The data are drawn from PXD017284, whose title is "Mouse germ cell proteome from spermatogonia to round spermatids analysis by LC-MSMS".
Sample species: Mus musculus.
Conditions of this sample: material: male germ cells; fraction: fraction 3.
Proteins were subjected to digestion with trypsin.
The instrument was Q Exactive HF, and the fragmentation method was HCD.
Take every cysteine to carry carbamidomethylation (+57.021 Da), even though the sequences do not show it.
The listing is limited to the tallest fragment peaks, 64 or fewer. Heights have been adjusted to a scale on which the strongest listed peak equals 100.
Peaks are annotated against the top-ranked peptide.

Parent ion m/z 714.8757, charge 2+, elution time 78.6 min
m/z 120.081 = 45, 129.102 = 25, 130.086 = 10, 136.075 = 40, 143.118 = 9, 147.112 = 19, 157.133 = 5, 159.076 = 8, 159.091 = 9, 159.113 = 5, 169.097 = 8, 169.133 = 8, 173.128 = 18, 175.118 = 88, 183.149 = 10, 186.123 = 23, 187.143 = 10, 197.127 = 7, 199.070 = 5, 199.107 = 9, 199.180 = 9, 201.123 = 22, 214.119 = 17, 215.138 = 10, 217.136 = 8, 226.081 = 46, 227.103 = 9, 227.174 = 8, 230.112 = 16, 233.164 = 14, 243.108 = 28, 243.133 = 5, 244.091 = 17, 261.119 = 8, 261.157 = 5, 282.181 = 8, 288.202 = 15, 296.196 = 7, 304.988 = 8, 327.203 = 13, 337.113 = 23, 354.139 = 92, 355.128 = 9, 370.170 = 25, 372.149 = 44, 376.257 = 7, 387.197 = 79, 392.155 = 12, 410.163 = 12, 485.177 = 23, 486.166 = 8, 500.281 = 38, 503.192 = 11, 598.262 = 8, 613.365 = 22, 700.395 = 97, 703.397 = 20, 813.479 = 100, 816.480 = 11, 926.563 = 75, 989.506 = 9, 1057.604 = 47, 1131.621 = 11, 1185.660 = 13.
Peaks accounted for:
y1 +R	175.118
y3 +PD	387.197
y4 +L	500.281
y5 +L	613.365
y6 +S	700.395
y7 +L	813.479
y8 +L	926.563
y9 +M	1057.604
y10 +Q	1185.660
b2 +EN	244.091
b3 +Q	372.149
b4 +M	503.192
y3-NH3	370.170
b2-H2O	226.081
b3-H2O	354.139
b4-H2O	485.177
b4-NH3	486.166
b5-H2O	598.262
int(LS-CO)	173.128
int(LL-CO)	199.180
int(LS)	201.123
int(LL)	227.174
int(NQ)	243.108
Likeliest peptide: ENQMLLSLLPDR, near certain
Chemical formula: C61H105N17O20S | Calculated mass: 1427.7442 Da | Backbone bonds with an ion: 9 of 11 | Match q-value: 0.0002 | Neutral mass: 1427.737 Da